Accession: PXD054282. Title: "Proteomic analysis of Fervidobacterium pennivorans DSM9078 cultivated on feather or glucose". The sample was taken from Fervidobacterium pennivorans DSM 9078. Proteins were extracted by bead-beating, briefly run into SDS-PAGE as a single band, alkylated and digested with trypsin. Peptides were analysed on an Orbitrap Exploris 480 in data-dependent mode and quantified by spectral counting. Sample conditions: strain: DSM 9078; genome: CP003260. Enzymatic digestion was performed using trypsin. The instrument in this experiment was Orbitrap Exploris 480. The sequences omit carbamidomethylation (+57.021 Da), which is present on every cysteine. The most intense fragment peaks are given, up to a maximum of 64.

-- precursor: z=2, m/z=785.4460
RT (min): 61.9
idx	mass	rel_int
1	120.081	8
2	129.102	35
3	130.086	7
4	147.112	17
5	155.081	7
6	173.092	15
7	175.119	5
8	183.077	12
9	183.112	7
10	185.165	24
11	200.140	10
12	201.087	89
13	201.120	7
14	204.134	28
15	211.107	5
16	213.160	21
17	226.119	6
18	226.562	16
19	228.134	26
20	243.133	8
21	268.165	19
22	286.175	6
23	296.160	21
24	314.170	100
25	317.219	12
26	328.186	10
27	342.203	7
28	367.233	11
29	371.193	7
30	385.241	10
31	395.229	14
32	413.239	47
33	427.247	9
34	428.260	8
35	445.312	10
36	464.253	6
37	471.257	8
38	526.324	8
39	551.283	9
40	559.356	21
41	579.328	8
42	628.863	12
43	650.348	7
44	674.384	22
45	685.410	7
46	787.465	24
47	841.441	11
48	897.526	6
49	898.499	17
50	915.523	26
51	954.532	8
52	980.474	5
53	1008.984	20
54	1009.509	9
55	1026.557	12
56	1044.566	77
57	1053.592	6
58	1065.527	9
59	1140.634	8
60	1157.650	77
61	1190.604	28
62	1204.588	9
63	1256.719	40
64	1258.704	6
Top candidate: EAIVIEQIDNKLGK (0.99)
Modifications: none; Theoretical neutral mass: 1568.8774 Da; Error: +0.0 ppm; Protein's organism: Fervidobacterium pennivorans; Neutral mass: 1568.877 Da; Order taken from the database: E1-A2
Marked peaks: 314.170 is b_3; 201.087 is b_2; 1157.650 is y_10; 1044.566 is y_9; 413.239 is b_4; 1256.719 is y_11; 129.102 is y_1-H2O; 204.134 is y_2; 915.523 is y_8; 787.465 is y_7; 185.165 is internal IV-CO; 674.384 is y_6; 296.160 is b_3-H2O; 213.160 is internal IV; 559.356 is y_5; 147.112 is y_1; 898.499 is y_8-NH3; 173.092 is a_2; 395.229 is b_4-H2O; 183.077 is b_2-H2O; 317.219 is y_3; 1026.557 is y_9-H2O; 628.863 is y_11²⁺; 385.241 is a_4; 445.312 is y_4; 579.328 is y_10²⁺; 471.257 is internal IDNK; 526.324 is b_5; 1140.634 is y_10-NH3; 243.133 is internal IE; 130.086 is y_1-NH3; 685.410 is y_12²⁺; 342.203 is internal VIE; 371.193 is internal IEQ; 286.175 is a_3